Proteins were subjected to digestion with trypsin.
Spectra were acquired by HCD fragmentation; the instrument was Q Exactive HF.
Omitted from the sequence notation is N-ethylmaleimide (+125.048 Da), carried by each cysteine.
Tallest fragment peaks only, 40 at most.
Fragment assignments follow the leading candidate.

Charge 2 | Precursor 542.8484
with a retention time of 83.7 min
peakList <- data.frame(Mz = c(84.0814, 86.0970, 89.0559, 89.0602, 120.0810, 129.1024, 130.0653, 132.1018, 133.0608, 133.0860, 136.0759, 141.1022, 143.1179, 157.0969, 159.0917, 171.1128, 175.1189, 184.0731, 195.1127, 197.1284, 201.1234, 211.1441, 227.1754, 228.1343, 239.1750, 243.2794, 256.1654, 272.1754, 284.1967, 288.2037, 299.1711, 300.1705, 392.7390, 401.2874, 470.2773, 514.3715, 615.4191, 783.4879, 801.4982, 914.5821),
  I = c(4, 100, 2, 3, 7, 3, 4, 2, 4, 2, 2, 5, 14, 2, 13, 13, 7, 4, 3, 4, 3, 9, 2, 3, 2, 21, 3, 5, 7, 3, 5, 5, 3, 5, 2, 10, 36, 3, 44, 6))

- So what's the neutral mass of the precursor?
  Applying (m/z − 1.00728) × 2 yields 1083.682 Da.

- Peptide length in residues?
  9 residues long.

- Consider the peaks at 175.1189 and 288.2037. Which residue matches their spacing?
  The spacing comes out at 113.0848. That corresponds to leucine or isoleucine (L/I), residue mass 113.0841.

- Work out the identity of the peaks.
  imm. L/I 86.10
a2 143.12
imm. W 159.09
b2 171.11
y1 175.12
internal LI 227.18
internal IW-CO 272.18
b3 284.20
y2 288.20
internal IW 300.17
y6-NH3++ 392.74
y3 401.29
b4 470.28
y4 514.37
y5 615.42
y6-H2O 783.49
y6 801.50
y7 914.58

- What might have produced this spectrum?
  GLIWTIILR
ID confidence: secure
Other contenders: -

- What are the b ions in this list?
  b2, b3 and b4.